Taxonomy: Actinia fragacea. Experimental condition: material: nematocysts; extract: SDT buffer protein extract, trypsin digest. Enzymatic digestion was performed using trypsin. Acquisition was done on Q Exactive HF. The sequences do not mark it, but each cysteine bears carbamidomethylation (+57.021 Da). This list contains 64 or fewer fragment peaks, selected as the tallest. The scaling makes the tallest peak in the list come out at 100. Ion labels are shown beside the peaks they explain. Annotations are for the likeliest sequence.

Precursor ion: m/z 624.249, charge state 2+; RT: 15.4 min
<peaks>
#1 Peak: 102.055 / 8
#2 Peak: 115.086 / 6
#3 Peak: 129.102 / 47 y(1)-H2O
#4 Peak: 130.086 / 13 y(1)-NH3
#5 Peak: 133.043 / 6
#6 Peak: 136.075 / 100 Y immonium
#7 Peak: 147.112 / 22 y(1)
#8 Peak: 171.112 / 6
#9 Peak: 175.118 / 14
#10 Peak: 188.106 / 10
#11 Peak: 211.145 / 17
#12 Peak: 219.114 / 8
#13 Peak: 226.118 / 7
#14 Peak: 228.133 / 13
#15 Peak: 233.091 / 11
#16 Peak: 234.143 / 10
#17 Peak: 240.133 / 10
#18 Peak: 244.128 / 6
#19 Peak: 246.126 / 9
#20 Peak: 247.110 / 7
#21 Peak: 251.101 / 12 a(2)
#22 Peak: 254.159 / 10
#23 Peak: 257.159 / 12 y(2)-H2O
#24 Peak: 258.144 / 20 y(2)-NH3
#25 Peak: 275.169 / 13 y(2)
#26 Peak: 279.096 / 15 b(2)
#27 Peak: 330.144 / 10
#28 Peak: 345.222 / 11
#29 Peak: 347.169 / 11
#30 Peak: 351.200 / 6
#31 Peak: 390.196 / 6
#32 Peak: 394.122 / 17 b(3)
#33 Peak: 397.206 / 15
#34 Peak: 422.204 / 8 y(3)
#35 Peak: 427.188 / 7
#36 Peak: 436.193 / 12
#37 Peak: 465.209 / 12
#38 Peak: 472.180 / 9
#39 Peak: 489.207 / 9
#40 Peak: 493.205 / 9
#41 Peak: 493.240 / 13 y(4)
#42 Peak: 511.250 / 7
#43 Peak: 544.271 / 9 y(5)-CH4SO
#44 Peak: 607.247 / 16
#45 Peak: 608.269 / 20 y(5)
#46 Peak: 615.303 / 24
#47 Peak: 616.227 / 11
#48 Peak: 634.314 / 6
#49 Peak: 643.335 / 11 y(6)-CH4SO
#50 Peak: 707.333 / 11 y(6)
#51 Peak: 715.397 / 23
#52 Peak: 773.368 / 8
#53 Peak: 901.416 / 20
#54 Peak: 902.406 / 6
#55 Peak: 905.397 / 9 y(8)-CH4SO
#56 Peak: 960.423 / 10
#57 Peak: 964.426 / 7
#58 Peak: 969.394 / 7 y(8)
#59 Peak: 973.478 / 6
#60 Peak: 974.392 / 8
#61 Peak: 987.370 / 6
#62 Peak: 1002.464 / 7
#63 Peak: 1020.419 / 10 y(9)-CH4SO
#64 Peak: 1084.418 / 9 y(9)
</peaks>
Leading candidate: YDDM[Oxidation]VDAM[Oxidation]QK, probability 99%
PTMs: oxidation on M4 and oxidation on M8
Molecular formula: C50H78N12O21S2
Explained intensity: 46%
Bonds covered: 9 of 9
Protein: 14-3-3-like protein 2 (LOC116301142, A0A6P8IGQ7)
Precursor neutral mass: 1246.483 Da
Stretches of unproven order: none